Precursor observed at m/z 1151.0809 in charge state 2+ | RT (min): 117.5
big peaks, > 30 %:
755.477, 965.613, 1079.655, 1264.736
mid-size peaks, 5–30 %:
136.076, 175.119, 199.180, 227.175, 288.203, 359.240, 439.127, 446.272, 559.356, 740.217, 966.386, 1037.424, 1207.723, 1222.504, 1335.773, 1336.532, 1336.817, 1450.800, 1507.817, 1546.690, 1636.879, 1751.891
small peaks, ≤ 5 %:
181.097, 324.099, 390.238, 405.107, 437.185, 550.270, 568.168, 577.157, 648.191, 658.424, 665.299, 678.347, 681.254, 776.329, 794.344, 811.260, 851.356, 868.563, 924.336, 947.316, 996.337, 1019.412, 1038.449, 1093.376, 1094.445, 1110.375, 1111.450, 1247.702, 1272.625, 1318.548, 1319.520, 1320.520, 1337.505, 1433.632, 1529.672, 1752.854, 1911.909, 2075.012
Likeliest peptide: IIYC(+57.02)DEGDAGQNPLPVLSAIR (high, 99%)
Mods: carbamidomethylation on C4
Molecular formula: C100H161N27O33S
Monoisotopic mass: 2300.1471 Da
Intensity explained: 84%
Backbone bonds with an ion: 19 of 20
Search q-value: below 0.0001
Order not fixed by the main ion series: none
What each peak is: y7 755.477; y9 965.613; y12 1264.736; y10 1079.655; y5 559.356; y4 446.272; y15 1507.817; y13 1335.773; b2 227.175; y1 175.119; a2 199.180; y3 359.240; int. YC(+57.02)D 439.127; b9 1037.424; y17 1751.891; y11 1207.723; b8 966.386; y14 1450.800; b11 1222.504; Y immonium 136.076; y2 288.203; b14 1546.690; b6 794.344; y18 1911.909; int. YC(+57.02) 324.099; y8 868.563; b5 665.299; int. YC(+57.02)DE 568.168; b12-NH3 M+1 1320.520; b12-NH3 1319.520; b3 390.238; int. IYC(+57.02) 437.185; y6 658.424; b9-H2O 1019.412; int. C(+57.02)DE 405.107; b7 851.356; b10 1094.445; b6-H2O 776.329; b4 550.270; y12-NH3 1247.702

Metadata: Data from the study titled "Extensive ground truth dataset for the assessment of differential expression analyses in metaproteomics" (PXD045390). Enzyme used for proteolysis: trypsin. The fragmentation method was HCD, and the measurements were made on Orbitrap Exploris 480.